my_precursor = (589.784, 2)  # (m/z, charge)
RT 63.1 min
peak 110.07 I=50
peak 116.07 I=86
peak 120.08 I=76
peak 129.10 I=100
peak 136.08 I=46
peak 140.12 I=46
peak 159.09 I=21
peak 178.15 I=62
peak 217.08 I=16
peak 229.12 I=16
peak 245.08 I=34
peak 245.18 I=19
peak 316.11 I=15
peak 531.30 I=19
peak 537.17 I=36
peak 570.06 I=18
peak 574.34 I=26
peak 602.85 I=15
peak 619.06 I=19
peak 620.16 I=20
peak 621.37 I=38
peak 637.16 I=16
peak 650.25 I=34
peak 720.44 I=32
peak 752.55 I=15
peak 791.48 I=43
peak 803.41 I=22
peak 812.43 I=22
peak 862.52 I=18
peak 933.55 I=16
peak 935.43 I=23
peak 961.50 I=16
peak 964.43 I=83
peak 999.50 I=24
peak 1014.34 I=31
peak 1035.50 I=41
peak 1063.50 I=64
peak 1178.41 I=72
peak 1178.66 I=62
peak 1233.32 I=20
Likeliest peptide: MEM(+15.99)EIKWVP - low; alternatively M(+15.99)EMEIKWVP - low
These differ only in where the modification sits.
Source protein: ESF1 homolog (ESF1, Q9H501); Neutral mass: 1177.553 Da
Assignments (best match):
y1 116.07
imm(W) 159.09
b4 537.17
b5 650.25
b7 964.43
b8-CH4SO 999.50
a8 1035.50
b8 1063.50

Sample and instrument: The analysed material came from Homo sapiens. Immunopeptidomics of HLA class I peptides from HCT116 colon cancer cells treated with the PRMT5 inhibitor T1-44 or DMSO vehicle. The aim is to find retained-intron-derived peptides presented on MHC class I after PRMT5 inhibition. Sample details: strain: HCT116; material: colon cancer cells. No protease step here; the peptides were measured undigested. Measurements were performed with Orbitrap Fusion Lumos as the instrument.